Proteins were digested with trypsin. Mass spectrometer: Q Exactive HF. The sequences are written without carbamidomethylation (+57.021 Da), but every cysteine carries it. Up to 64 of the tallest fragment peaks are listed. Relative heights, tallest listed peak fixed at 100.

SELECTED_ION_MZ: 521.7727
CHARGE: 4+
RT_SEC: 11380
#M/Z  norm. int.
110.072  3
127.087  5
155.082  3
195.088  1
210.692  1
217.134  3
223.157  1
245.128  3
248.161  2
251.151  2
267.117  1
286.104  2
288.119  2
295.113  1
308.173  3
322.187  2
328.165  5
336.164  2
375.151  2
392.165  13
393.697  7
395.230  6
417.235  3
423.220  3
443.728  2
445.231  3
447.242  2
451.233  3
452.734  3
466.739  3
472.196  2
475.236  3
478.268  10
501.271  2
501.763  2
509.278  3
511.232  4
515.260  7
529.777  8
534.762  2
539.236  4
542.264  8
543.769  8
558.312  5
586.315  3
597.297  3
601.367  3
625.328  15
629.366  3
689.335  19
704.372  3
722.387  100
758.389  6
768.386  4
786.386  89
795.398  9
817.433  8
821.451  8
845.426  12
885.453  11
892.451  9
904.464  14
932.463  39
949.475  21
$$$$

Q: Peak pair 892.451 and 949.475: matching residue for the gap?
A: That is a gap of 57.024, so it matches glycine (G) (residue mass 57.021).

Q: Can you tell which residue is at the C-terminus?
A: K (lysine).

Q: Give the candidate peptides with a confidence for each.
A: GPSSEALHIGHLVPFM(ox)FTK
Assignment confidence: high

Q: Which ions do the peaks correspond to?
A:
110.07 → immonium H
127.09 → a2
155.08 → b2
248.16 → y2
288.12 → int. SEA
308.17 → int. HIG
322.19 → int. ALH
336.16 → y5-H2O++
375.15 → int. SSEA
392.17 → int. PFM(ox)
393.70 → y6++
395.23 → y3
445.23 → int. HIGH
451.23 → int. EALH
475.24 → b10++
478.27 → y4-CH4SO
534.76 → b11-H2O++
539.24 → int. PFM(ox)F
542.26 → y4
543.77 → b11++
689.34 → y5
722.39 → y6-CH4SO
786.39 → y6
821.45 → y7-CH4SO
845.43 → b16++
885.45 → y7
892.45 → b9
949.48 → b10

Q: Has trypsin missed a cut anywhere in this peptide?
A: Count: 0.

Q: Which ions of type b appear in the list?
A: b2, b9, b10, b11 and b16.

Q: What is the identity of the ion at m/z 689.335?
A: The peak at m/z 689.335 is y5: the last 5 residues (FMFTK), charge 1+.

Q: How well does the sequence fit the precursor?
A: The calculated m/z comes out at 521.7713, for an error of +2.7 ppm.